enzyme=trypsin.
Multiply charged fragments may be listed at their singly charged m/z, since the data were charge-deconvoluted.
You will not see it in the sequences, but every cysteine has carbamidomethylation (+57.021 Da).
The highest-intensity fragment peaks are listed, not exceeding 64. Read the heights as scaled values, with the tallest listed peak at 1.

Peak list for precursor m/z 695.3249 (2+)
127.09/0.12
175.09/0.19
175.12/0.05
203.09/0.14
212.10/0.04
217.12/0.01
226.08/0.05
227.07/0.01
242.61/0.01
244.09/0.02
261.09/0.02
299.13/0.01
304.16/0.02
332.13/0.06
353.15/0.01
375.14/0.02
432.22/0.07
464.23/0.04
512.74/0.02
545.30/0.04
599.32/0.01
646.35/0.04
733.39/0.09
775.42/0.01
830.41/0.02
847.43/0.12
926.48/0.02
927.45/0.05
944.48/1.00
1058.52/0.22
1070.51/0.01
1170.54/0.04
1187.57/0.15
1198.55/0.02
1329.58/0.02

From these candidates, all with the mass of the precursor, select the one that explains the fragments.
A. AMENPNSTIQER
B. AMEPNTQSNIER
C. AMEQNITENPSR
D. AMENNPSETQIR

AMENPNSTIQER, option A. Matched fragment ions of the b and y series: 12 for A, 7 for B, 5 for C and 8 for D.

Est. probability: 0.99
Marked peaks: 175.12 = y1; 304.16 = y2; 432.22 = y3; 545.30 = y4; 646.35 = y5; 733.39 = y6; 847.43 = y7; 944.48 = y8; 1058.52 = y9; 1187.57 = y10; 203.09 = b2; 332.13 = b3; 830.41 = y7-NH3; 926.48 = y8-H2O; 927.45 = y8-NH3; 464.23 = y8-NH3²⁺; 1170.54 = y10-NH3; 175.09 = a2; 212.10 = int NP; 226.08 = int EN-H2O; 244.09 = int EN; 261.09 = int ME; 299.13 = int PNS; 375.14 = int MEN